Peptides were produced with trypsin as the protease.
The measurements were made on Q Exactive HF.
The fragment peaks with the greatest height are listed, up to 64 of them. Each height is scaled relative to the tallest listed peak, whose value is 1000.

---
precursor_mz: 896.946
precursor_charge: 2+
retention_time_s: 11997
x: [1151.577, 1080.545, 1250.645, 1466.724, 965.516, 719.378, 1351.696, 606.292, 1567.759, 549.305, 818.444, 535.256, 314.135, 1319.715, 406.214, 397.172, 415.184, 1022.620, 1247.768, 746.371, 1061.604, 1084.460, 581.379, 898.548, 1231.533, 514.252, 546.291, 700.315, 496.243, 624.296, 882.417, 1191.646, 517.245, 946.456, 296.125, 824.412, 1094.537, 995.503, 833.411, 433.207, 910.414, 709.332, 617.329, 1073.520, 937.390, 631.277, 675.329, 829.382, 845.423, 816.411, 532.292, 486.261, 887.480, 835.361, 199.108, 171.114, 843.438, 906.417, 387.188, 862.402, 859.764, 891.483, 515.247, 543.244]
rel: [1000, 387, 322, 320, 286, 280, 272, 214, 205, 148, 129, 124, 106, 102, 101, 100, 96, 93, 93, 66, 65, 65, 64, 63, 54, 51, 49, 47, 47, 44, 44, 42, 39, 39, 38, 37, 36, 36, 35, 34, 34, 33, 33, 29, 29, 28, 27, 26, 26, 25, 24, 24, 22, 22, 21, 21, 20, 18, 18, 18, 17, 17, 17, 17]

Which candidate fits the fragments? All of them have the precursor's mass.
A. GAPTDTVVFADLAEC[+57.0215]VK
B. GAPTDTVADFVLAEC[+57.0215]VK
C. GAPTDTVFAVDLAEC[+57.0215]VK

B, sequence GAPTDTVADFVLAEC[+57.0215]VK. b and y ions matched to peaks: 10 for A, 13 for B and 10 for C.

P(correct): 99%
Ions assigned:
1151.577	y10
1080.545	y9
1250.645	y11
1466.724	y13
965.516	y8
719.378	y6
1351.696	y12
606.292	y5
1567.759	y14
818.444	y7
535.256	y4
314.135	int(PTD)
406.214	y3
415.184	int(PTDT)
514.252	int(PTDTV)
624.296	b7-H2O
517.245	y4-H2O
296.125	int(PTD-H2O)
824.412	y15-NH3^2+
433.207	int(VADF)
199.108	int(PT)
171.114	int(VA)
387.188	int(DTVA)
515.247	a6
543.244	b6
Looks chimeric with: IVTTGYHALHLIHFFTC[+57.0215]GEDEVK [z=3] - b8 843.438, y8 937.390, y9 1084.460, y10 1231.533